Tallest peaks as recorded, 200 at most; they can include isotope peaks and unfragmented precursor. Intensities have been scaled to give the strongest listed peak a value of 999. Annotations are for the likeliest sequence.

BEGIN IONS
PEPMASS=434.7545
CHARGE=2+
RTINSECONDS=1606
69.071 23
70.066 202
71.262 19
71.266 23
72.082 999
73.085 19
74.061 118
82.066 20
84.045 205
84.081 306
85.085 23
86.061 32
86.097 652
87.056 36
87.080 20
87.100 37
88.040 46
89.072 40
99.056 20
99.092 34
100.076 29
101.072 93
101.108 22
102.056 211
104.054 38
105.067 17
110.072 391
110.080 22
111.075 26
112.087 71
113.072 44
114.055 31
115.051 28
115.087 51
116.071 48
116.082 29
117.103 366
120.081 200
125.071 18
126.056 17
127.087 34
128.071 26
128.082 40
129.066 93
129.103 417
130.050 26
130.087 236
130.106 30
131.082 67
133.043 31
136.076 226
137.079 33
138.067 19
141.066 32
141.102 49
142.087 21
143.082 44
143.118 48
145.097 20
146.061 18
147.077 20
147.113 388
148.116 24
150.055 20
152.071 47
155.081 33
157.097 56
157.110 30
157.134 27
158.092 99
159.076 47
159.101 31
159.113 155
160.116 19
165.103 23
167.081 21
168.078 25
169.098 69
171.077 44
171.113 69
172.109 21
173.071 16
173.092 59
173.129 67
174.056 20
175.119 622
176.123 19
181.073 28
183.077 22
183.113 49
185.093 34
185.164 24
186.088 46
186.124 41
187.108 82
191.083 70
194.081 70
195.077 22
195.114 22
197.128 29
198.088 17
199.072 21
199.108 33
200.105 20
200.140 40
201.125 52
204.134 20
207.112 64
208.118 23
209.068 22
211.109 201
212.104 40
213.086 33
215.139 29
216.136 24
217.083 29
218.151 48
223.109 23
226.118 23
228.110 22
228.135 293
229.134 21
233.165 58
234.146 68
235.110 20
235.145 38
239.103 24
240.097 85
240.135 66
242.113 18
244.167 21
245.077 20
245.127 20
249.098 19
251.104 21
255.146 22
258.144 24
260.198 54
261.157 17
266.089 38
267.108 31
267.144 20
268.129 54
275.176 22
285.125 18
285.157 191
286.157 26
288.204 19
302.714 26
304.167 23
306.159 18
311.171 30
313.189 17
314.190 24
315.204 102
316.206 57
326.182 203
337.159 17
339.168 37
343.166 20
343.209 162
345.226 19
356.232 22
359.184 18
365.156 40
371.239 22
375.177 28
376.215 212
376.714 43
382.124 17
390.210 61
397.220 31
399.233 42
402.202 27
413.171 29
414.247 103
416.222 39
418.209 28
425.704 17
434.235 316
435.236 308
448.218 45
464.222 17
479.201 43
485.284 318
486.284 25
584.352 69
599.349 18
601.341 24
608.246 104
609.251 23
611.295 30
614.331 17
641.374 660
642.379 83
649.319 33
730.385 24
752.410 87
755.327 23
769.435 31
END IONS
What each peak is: imm. P = 70.066; imm. V = 72.082; imm. V isotope = 73.085; imm. Q-NH3 = 84.045; imm. Q = 101.072; imm. R-NH3 = 112.087; y1-H2O = 157.110; y1-NH3 = 158.092; y1 = 175.119; y1 isotope = 176.123; a2 = 200.140; b2-NH3 = 211.109; b2 = 228.135; AAP internal = 240.135; b3-H2O = 267.144; b3-NH3 = 268.129; b3 = 285.157; b3 isotope = 286.157; AAPA internal = 311.171; y3-NH3 = 326.182; y3 = 343.209; y4-NH3 = 397.220; y4 = 414.247; y5 = 485.284; y5 isotope = 486.284; y6 = 584.352; y7 = 641.374; y7 isotope = 642.379; y8-NH3 = 752.410; y8 = 769.435
Plausible peptides:
* VQGVAAPAR	very strong, 99%
Modifications: none; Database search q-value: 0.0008; Source protein: Ubiquitin-like domain-containing protein (tag-353, Q93559); Position in protein: 199-207

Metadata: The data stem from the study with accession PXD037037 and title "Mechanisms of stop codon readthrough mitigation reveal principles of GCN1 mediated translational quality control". Organisms in this study: Caenorhabditis elegans and Homo sapiens. Protease: trypsin. How were the spectra acquired? On Q Exactive HF, using HCD.